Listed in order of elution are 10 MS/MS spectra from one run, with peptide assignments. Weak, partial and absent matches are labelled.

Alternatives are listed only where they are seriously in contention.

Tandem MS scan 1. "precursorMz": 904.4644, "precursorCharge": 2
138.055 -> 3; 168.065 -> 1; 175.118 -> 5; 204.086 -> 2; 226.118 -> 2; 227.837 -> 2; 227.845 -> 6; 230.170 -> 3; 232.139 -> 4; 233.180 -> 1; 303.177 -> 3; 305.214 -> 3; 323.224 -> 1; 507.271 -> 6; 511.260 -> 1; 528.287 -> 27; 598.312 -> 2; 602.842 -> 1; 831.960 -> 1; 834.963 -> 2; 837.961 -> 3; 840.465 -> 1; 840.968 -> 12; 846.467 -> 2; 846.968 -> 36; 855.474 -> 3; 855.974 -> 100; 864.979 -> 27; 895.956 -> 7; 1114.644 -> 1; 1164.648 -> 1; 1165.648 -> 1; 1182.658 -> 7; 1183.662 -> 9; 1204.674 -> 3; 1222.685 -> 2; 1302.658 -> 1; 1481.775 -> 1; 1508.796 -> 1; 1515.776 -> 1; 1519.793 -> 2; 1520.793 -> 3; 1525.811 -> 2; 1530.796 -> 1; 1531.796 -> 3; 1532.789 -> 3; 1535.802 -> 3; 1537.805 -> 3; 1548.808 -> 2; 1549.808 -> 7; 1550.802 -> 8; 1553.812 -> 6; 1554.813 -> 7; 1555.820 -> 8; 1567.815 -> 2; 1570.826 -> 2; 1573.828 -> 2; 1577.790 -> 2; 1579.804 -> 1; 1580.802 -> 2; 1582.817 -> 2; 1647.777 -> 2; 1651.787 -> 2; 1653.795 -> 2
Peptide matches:
* [TMTpro]-SDSK[TMTpro]SS[Phospho]PQAGR	favoured, 75%
* [TMTpro]-SDS[Phospho]K[TMTpro]SSPQAGR	outside chance, 15%
* [TMTpro]-SDSK[TMTpro]S[Phospho]SPQAGR	outside chance, 10%
The site of the modification is ambiguous.
Ion assignments (best match): 175.12 [y1+] | 232.14 [y2+] | 303.18 [y3+] | 528.29 [y5+] | 507.27 [b2+] | 511.26 [y5-NH3+] | 1182.66 [b6-H3PO4+] | 855.47 [precursor-H3PO4++] | 305.21 [intact tag] | 1183.66 [b6-H3PO4+ 13C]

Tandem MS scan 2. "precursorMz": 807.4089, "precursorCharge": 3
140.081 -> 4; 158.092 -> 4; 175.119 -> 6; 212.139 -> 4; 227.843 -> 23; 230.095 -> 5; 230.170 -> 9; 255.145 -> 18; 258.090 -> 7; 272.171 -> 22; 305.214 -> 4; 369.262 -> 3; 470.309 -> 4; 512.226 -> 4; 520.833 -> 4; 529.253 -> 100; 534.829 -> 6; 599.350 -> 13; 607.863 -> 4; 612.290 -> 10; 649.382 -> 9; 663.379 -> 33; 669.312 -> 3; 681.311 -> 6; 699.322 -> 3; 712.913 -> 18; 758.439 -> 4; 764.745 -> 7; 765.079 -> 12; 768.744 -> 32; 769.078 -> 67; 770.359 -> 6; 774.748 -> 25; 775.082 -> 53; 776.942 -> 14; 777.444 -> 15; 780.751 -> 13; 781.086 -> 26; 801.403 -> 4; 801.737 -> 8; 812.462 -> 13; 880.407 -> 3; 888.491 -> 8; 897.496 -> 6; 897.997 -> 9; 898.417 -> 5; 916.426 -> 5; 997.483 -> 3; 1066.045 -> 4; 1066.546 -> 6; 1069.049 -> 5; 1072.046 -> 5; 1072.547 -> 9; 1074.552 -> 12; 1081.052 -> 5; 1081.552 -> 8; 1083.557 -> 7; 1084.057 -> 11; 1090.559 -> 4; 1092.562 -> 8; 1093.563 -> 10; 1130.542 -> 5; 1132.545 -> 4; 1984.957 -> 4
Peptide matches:
* [TMTpro]-K[TMTpro]TTEEQVQAST[Phospho]PC[Carbamidomethyl]PR	probable, 95%
Mods: a TMTpro tag on the N-terminus, a TMTpro tag on K1, phosphorylation on T11 and carbamidomethylation on C13
Chemical formula: C86[13C]14H169N24[15N]4O36PS
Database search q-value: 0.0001
Order taken from the database: S10-T11, P12-C13
Ion assignments: 175.12 [y1+] | 272.17 [y2+] | 529.25 [y4+] | 369.26 [b1++] | 470.31 [b3++] | 534.83 [b4++] | 599.35 [b5++] | 663.38 [b6++] | 712.91 [b7++] | 776.94 [b8++] | 812.46 [b9++] | 158.09 [y1-NH3+] | 255.15 [y2-NH3+] | 512.23 [y4-NH3+] | 612.29 [y5-H3PO4+] | 699.32 [y6-H3PO4+] | 770.36 [y7-H3PO4+] | 898.42 [y8-H3PO4+] | 997.48 [y9-H3PO4+] | 897.50 [b11-H3PO4++] | 774.75 [precursor-H3PO4+++] | 801.40 [precursor-H2O+++] | 801.74 [precursor-NH3+++] | 230.10 [internal PC[Carbamidomethyl]-CO] | 258.09 [internal PC[Carbamidomethyl]] | 305.21 [intact tag] | 775.08 [precursor-H3PO4+++ 13C] | 777.44 [b8++ 13C] | 898.00 [b11-H3PO4++ 13C]

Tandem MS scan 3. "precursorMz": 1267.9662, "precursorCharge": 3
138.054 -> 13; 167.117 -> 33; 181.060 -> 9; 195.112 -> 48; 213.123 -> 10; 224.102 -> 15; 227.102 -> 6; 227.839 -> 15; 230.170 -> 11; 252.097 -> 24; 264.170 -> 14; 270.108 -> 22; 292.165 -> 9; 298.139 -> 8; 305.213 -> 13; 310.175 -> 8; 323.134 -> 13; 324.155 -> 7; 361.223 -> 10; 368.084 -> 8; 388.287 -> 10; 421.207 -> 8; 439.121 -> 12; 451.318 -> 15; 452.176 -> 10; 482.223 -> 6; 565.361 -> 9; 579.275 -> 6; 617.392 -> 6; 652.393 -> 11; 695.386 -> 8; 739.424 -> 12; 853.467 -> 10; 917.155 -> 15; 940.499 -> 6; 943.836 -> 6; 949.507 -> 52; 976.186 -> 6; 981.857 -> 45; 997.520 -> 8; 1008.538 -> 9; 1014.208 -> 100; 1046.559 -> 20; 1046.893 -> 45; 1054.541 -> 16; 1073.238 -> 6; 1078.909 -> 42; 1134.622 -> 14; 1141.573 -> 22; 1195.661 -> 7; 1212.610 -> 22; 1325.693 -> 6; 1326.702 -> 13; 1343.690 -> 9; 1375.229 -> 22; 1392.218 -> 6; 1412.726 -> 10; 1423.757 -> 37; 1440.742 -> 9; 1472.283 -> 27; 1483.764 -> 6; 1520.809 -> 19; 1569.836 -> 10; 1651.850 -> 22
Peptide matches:
* [Acetyl]-S[Phospho]SAAEPPPPPPPESAPSK[TMTpro]PAASIASGGSNSSNK[TMTpro]	uncertain, 55%
* [Acetyl]-SS[Phospho]AAEPPPPPPPESAPSK[TMTpro]PAASIASGGSNSSNK[TMTpro]	uncertain, 40%
The site of the modification is ambiguous.
Ion assignments (best match): 451.32 [y1+] | 565.36 [y2+] | 652.39 [y3+] | 739.42 [y4+] | 853.47 [y5+] | 940.50 [y6+] | 997.52 [y7+] | 1054.54 [y8+] | 1141.57 [y9+] | 1212.61 [y10+] | 1325.69 [y11+] | 1412.73 [y12+] | 1483.76 [y13+] | 1651.85 [y15+] | 1134.62 [y18++] | 1326.70 [y22++] | 1375.23 [y23++] | 1423.76 [y24++] | 1472.28 [y25++] | 1520.81 [y26++] | 368.08 [b3+] | 439.12 [b4+] | 270.11 [b3-H3PO4+] | 292.17 [internal PPP] | 298.14 [internal AEP] | 324.16 [internal EPP] | 421.21 [internal EPPP] | 482.22 [internal PPESA] | 579.28 [internal PPPESA] | 617.39 [internal PSK[TMTpro]] | 305.21 [intact tag]

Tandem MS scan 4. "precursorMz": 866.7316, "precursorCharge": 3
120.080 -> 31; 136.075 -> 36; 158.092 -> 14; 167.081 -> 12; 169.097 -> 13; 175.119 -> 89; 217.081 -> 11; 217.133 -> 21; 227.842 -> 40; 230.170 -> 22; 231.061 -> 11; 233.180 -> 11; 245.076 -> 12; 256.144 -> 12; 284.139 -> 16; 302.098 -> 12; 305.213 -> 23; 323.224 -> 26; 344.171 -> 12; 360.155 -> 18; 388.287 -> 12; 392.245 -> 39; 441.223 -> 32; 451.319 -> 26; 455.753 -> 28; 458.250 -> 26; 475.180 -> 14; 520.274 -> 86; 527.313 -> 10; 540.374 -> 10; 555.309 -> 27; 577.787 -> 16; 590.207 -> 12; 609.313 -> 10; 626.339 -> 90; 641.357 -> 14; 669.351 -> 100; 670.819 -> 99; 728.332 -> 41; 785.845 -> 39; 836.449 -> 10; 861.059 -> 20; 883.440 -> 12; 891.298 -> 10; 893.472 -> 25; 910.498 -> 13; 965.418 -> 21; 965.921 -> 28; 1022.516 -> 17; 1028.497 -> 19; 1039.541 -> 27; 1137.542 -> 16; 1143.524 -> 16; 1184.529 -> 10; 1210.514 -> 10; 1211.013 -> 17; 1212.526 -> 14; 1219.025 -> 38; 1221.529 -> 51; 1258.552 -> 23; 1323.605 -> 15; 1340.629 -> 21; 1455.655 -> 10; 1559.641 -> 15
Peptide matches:
* [TMTpro]-SYNPFDDDGEDEGARPAPWR	secure, 99%
Mods: a TMTpro tag on the N-terminus
Chemical formula: C107[13C]7H161N29[15N]2O39
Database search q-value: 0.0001
Order taken from the database: P4-D6, G9-E10, G13-R15, P16-A17, P18-W19
Ion assignments: 175.12 [y1+] | 458.25 [y3+] | 626.34 [y5+] | 910.50 [y8+] | 455.75 [y8++] | 1039.54 [y9+] | 520.27 [y9++] | 577.79 [y10++] | 1340.63 [y12+] | 670.82 [y12++] | 1455.66 [y13+] | 728.33 [y13++] | 785.85 [y14++] | 965.42 [y17++] | 392.25 [b1+] | 555.31 [b2+] | 669.35 [b3+] | 1028.50 [b6+] | 1143.52 [b7+] | 1258.55 [b8+] | 1559.64 [b11+] | 1212.53 [b19++] | 158.09 [y1-NH3+] | 344.17 [y2-NH3+] | 441.22 [y3-NH3+] | 609.31 [y5-NH3+] | 836.45 [y7-NH3+] | 893.47 [y8-NH3+] | 1022.52 [y9-NH3+] | 1137.54 [y10-NH3+] | 1323.61 [y12-NH3+] | 527.31 [a2+] | 641.36 [a3+] | 861.06 [precursor-NH3+++] | 169.10 [internal PA] | 217.08 [internal ED-CO] | 231.06 [internal DD] | 245.08 [internal ED] | 256.14 [internal PW-CO] | 284.14 [internal PW] | 302.10 [internal DGE] | 360.16 [internal PFD] | 475.18 [internal PFDD] | 590.21 [internal PFDDD] | 120.08 [Imm-F] | 136.08 [Imm-Y] | 305.21 [intact tag] | 965.92 [y17++ 13C]

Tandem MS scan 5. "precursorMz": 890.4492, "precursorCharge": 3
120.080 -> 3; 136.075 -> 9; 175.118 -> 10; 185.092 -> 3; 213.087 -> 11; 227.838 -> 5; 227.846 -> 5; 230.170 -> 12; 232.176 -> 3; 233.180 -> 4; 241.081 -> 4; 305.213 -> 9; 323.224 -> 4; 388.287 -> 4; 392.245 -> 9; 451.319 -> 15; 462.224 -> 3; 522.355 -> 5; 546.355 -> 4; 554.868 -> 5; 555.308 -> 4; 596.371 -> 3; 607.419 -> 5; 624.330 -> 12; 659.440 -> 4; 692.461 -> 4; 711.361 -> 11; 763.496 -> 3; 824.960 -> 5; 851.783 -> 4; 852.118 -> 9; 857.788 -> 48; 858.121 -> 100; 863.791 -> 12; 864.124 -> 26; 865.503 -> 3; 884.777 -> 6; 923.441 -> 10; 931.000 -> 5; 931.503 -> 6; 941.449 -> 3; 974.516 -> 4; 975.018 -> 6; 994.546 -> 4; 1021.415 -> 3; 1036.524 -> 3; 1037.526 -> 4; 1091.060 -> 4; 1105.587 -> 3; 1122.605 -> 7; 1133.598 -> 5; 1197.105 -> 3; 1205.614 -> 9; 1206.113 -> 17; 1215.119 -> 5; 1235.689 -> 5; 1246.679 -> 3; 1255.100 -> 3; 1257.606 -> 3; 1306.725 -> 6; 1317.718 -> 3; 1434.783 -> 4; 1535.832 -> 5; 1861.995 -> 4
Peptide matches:
* [TMTpro]-SYS[Phospho]SPDITQAIQEEEK[TMTpro]R	favoured, 80%
* [TMTpro]-SYSS[Phospho]PDITQAIQEEEK[TMTpro]R	outside chance, 15%
The site of the modification is ambiguous.
Ion assignments (best match): 175.12 [y1+] | 607.42 [y2+] | 865.50 [y4+] | 994.55 [y5+] | 1122.61 [y6+] | 1235.69 [y7+] | 1306.73 [y8+] | 1434.78 [y9+] | 1535.83 [y10+] | 824.96 [y11++] | 931.00 [y13++] | 974.52 [y14++] | 392.25 [b1+] | 555.31 [b2+] | 1021.42 [b6+] | 1105.59 [y6-NH3+] | 624.33 [b3-H3PO4+] | 711.36 [b4-H3PO4+] | 923.44 [b6-H3PO4+] | 1036.52 [b7-H3PO4+] | 857.79 [precursor-H3PO4+++] | 884.78 [precursor-NH3+++] | 136.08 [Imm-Y] | 305.21 [intact tag] | 858.12 [precursor-H3PO4+++ 13C] | 931.50 [y13++ 13C] | 975.02 [y14++ 13C]

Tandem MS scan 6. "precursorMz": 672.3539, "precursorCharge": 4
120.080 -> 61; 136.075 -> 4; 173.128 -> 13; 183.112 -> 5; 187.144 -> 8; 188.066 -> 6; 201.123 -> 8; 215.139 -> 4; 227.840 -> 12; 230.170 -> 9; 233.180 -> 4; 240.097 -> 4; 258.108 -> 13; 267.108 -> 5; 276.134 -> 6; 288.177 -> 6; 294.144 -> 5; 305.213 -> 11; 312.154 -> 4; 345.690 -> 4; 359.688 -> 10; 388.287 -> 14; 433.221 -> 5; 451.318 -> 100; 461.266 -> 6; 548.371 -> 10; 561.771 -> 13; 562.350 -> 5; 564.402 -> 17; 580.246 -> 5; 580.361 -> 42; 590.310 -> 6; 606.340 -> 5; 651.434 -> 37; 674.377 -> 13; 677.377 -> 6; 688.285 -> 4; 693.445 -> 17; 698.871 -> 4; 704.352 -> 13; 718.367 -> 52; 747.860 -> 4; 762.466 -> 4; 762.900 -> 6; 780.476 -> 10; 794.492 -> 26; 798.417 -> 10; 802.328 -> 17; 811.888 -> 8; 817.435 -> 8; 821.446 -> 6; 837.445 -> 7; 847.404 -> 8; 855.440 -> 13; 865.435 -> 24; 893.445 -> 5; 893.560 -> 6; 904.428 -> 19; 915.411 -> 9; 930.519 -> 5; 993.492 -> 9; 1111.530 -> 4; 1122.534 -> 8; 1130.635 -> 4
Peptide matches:
* [TMTpro]-SS[Phospho]ENILTVHEQANVESLK[TMTpro]	favoured, 65%
* [TMTpro]-S[Phospho]SENILTVHEQANVESLK[TMTpro]	outside chance, 35%
The site of the modification is ambiguous.
Ion assignments (best match): 451.32 [y1+] | 564.40 [y2+] | 651.43 [y3+] | 780.48 [y4+] | 688.29 [b3+] | 802.33 [b4+] | 915.41 [b5+] | 747.86 [b10++] | 811.89 [b11++] | 847.40 [b12++] | 904.43 [b13++] | 762.47 [y4-H2O+] | 821.45 [y12-NH3++] | 461.27 [b2-H3PO4+] | 590.31 [b3-H3PO4+] | 704.35 [b4-H3PO4+] | 817.44 [b5-H3PO4+] | 930.52 [b6-H3PO4+] | 1111.53 [b7-H2O+] | 1130.64 [b8-H3PO4+] | 698.87 [b10-H3PO4++] | 762.90 [b11-H3PO4++] | 798.42 [b12-H3PO4++] | 855.44 [b13-H3PO4++] | 173.13 [internal TV-CO] | 183.11 [internal TV-H2O] | 187.14 [internal LT-CO] | 201.12 [internal TV] | 215.14 [internal LT] | 240.10 [internal EQ-H2O] | 258.11 [internal EQ] | 267.11 [internal HE] | 305.21 [intact tag]

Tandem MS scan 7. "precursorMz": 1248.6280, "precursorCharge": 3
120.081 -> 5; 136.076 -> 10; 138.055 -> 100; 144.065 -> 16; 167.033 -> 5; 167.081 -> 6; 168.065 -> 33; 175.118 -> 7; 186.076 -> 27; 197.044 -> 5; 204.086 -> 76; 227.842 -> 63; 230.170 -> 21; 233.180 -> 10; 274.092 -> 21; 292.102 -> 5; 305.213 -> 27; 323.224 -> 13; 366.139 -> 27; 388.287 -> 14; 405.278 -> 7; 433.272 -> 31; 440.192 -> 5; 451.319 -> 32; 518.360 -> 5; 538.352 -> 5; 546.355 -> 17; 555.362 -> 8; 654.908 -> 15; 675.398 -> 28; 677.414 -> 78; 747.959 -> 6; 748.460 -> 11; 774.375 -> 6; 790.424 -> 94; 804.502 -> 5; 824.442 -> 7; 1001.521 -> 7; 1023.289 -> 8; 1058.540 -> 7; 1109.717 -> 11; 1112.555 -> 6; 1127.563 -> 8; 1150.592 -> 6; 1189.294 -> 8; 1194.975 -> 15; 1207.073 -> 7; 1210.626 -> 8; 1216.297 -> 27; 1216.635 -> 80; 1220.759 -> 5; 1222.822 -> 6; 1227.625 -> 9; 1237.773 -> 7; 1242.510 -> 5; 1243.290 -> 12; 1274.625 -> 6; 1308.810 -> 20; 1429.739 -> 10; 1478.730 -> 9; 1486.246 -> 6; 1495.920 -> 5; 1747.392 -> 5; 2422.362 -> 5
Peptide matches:
* [TMTpro]-QLEDPNGS[Phospho]FSNAEM[Oxidation]SELSVAQK[TMTpro]PEK[TMTpro]	favoured, 70%
* [TMTpro]-QLEDPNGSFS[Phospho]NAEM[Oxidation]SELSVAQK[TMTpro]PEK[TMTpro]	outside chance, 15%
* [TMTpro]-QLEDPNGSFSNAEM[Oxidation]S[Phospho]ELSVAQK[TMTpro]PEK[TMTpro]	outside chance, 10%
The site of the modification is ambiguous.
Ion assignments (best match): 451.32 [y1+] | 677.41 [y3+] | 1109.72 [y4+] | 555.36 [y4++] | 1237.77 [y5+] | 1308.81 [y6+] | 654.91 [y6++] | 747.96 [y8++] | 804.50 [y9++] | 433.27 [b1+] | 546.36 [b2+] | 675.40 [b3+] | 790.42 [b4+] | 1001.52 [b6+] | 1058.54 [b7+] | 1486.25 [y22-H3PO4++] | 1127.56 [b8-H3PO4+] | 1274.63 [b9-H3PO4+] | 405.28 [a1+] | 518.36 [a2+] | 120.08 [Imm-F] | 305.21 [intact tag]

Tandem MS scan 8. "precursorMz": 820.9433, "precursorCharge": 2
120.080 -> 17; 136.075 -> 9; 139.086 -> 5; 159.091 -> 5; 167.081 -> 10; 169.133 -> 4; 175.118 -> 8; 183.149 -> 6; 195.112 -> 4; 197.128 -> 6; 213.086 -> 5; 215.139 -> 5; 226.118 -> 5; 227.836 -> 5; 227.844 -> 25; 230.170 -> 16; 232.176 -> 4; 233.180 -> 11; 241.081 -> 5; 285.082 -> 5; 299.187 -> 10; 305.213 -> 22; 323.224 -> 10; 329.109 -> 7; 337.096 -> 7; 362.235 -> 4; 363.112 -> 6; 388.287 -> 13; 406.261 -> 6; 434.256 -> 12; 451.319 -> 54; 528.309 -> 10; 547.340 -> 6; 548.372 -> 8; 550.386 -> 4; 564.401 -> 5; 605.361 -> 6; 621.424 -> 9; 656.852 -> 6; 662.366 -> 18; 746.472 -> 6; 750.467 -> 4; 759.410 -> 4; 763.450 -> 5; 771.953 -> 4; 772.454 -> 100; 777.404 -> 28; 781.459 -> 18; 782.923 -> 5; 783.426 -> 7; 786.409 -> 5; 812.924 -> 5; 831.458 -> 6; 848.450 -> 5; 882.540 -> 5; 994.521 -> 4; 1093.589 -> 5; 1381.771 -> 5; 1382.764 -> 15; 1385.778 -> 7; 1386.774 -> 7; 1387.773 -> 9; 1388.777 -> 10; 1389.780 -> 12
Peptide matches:
* [TMTpro]-EIDVS[Phospho]YVK[TMTpro]	favoured, 80%
* [TMTpro]-EIDVSY[Phospho]VK[TMTpro]	outside chance, 15%
The site of the modification is ambiguous.
Ion assignments (best match): 451.32 [y1+] | 550.39 [y2+] | 434.26 [b1+] | 547.34 [b2+] | 662.37 [b3+] | 406.26 [a1+] | 771.95 [precursor-H3PO4++] | 136.08 [Imm-Y] | 305.21 [intact tag]

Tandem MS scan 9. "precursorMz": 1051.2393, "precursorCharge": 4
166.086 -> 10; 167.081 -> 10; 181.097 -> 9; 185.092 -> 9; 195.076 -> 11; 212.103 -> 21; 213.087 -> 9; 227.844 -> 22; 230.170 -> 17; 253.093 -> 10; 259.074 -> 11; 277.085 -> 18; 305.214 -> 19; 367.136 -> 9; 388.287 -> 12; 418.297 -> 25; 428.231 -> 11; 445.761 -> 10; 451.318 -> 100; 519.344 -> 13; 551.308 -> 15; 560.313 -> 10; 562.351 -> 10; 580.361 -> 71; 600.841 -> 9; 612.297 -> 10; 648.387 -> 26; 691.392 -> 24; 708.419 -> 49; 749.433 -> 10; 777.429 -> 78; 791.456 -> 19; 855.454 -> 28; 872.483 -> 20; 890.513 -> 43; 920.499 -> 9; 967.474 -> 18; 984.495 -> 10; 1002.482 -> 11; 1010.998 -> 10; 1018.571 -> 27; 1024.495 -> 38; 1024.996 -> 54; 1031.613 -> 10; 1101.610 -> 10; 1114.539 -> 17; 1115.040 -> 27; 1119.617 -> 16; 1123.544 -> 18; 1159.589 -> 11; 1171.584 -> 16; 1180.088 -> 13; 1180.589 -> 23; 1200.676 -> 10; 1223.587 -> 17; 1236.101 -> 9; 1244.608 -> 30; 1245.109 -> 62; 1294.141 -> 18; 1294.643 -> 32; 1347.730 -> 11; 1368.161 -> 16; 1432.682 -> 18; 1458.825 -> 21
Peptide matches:
* [TMTpro]-LTEELQTVENGYHDNPTLEVM[Oxidation]ETS[Phospho]SEM[Oxidation]QEK[TMTpro]	uncertain, 40%
* [TMTpro]-LTEELQTVENGYHDNPTLEVM[Oxidation]ETSS[Phospho]EM[Oxidation]QEK[TMTpro]	outside chance, 30%
* [TMTpro]-LTEELQTVENGYHDNPTLEVM[Oxidation]ET[Phospho]SSEM[Oxidation]QEK[TMTpro]	outside chance, 25%
The site of the modification is ambiguous.
Ion assignments (best match): 451.32 [y1+] | 580.36 [y2+] | 708.42 [y3+] | 855.45 [y4+] | 428.23 [y4++] | 984.50 [y5+] | 418.30 [b1+] | 519.34 [b2+] | 648.39 [b3+] | 777.43 [b4+] | 890.51 [b5+] | 1018.57 [b6+] | 1119.62 [b7+] | 1347.73 [b9+] | 967.47 [b14++] | 1024.50 [b15++] | 1123.54 [b17++] | 1180.09 [b18++] | 1244.61 [b19++] | 1294.14 [b20++] | 562.35 [y2-H2O+] | 691.39 [y3-NH3+] | 791.46 [y4-CH4SO+] | 920.50 [y5-CH4SO+] | 1101.61 [b7-H2O+] | 1200.68 [b8-H2O+] | 1114.54 [b17-H2O++] | 1115.04 [b17-NH3++] | 1171.58 [b18-NH3++] | 1236.10 [b19-NH3++] | 749.43 [a4+] | 212.10 [internal NP] | 253.09 [internal HD] | 259.07 [internal M[Oxidation]E-H2O] | 277.09 [internal M[Oxidation]E] | 367.14 [internal HDN] | 305.21 [intact tag] | 1025.00 [b15++ 13C] | 1180.59 [b18++ 13C] | 1245.11 [b19++ 13C] | 1294.64 [b20++ 13C]

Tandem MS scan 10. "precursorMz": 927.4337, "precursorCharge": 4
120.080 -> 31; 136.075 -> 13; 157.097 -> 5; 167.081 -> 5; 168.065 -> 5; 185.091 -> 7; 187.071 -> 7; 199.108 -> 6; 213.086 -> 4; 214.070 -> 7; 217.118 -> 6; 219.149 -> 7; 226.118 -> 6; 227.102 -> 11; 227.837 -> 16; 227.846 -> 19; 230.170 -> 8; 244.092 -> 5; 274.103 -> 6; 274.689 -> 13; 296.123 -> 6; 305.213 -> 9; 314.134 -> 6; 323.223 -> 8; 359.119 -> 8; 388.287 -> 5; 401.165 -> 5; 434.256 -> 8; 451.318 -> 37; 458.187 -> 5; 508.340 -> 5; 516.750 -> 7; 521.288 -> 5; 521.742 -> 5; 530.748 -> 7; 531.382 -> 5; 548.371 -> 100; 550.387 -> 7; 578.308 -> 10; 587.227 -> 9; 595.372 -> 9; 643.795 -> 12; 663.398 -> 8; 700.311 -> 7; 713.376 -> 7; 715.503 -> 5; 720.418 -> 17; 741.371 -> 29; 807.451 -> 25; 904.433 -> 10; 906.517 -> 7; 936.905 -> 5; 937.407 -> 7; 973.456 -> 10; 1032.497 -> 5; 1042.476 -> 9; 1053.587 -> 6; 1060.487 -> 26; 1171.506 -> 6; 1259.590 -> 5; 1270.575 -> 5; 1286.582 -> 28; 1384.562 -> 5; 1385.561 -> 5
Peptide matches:
* [TMTpro]-ESGYYSS[Phospho]PEPSESGELLDAGDVFVSGDPK[TMTpro]	uncertain, 60%
* [TMTpro]-ESGYYS[Phospho]SPEPSESGELLDAGDVFVSGDPK[TMTpro]	uncertain, 40%
The site of the modification is ambiguous.
Ion assignments (best match): 451.32 [y1+] | 548.37 [y2+] | 274.69 [y2++] | 663.40 [y3+] | 720.42 [y4+] | 807.45 [y5+] | 906.52 [y6+] | 1053.59 [y7+] | 434.26 [b1+] | 521.29 [b2+] | 578.31 [b3+] | 741.37 [b4+] | 904.43 [b5+] | 1384.56 [b9+] | 973.46 [b6-H2O+] | 1060.49 [b7-H3PO4+] | 1286.58 [b9-H3PO4+] | 713.38 [a4+] | 157.10 [internal PS-CO] | 167.08 [internal PS-H2O] | 185.09 [internal PS] | 187.07 [internal GE] | 199.11 [internal PE-CO] | 213.09 [internal DP] | 227.10 [internal PE] | 244.09 [internal DAG] | 274.10 [internal ESG] | 296.12 [internal EPS-H2O] | 314.13 [internal EPS] | 359.12 [internal DAGD] | 401.17 [internal PSES] | 458.19 [internal PSESG] | 587.23 [internal PSESGE] | 120.08 [Imm-F] | 136.08 [Imm-Y] | 305.21 [intact tag] | 1385.56 [b9+ 13C]

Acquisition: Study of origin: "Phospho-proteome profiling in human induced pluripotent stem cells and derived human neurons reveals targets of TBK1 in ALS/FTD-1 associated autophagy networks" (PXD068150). The biological source of the sample is Homo sapiens. The study identifies TBK1 phosphorylation targets linked to ALS/FTD by comparing isogenic induced pluripotent stem cell lines with different TBK1 genotypes, both as proliferating stem cells and as induced excitatory neurons. Samples were multiplexed with TMTpro 18-plex labels and analysed by phosphoproteomics normalised to protein abundance. Experimental condition: method: TMTpro 18-plex, Orbitrap HCD MS2. The enzyme used for digestion was trypsin. The method of fragmentation was HCD.